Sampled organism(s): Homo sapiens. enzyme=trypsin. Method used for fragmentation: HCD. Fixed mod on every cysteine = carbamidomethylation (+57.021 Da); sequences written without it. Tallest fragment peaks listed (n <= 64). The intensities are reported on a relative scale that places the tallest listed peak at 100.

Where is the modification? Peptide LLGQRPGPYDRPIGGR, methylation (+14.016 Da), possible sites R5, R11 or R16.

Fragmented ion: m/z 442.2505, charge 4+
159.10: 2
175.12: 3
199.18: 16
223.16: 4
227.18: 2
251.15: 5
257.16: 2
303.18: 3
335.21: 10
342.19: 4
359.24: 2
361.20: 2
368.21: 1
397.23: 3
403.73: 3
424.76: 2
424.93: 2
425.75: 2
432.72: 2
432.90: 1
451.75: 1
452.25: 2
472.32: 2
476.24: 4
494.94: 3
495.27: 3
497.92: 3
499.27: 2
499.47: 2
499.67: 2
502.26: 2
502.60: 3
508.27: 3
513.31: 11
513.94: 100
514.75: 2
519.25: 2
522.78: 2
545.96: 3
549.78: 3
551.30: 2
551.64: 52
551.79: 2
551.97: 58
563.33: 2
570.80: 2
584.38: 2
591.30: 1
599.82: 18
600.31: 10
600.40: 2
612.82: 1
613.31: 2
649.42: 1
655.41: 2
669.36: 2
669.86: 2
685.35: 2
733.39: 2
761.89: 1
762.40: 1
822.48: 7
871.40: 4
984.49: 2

The peptide is LLGQRPGPYDRPIGGR[Methyl]; the site is R16. Supporting ion data: y5^2+ at 257.16, y3 at 303.18 and y5 at 513.31. Fit: R16, not R11. Supporting ion data: y6^2+ at 335.21, y5 at 513.31 and y11^2+ at 599.82. Fit: R16, not R5.

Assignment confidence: 0.95
Marked peaks: 513.94 [y14^3+], 551.97 [y15^3+ iso1], 551.64 [y15^3+], 599.82 [y11^2+], 199.18 [a2], 513.31 [y5], 335.21 [y6^2+], 342.19 [internal GQR], 495.27 [y13^3+ iso1], 303.18 [y3], 494.94 [y13^3+], 227.18 [b2], 669.86 [y12-NH3^2+ iso1], 551.30 [y10^2+], 257.16 [y5^2+], 669.36 [y12-NH3^2+], 733.39 [y13-NH3^2+], 452.25 [y12^3+], 522.78 [y9^2+], 762.40 [y14-NH3^2+ iso1], 591.30 [y11-NH3^2+], 761.89 [y14-NH3^2+]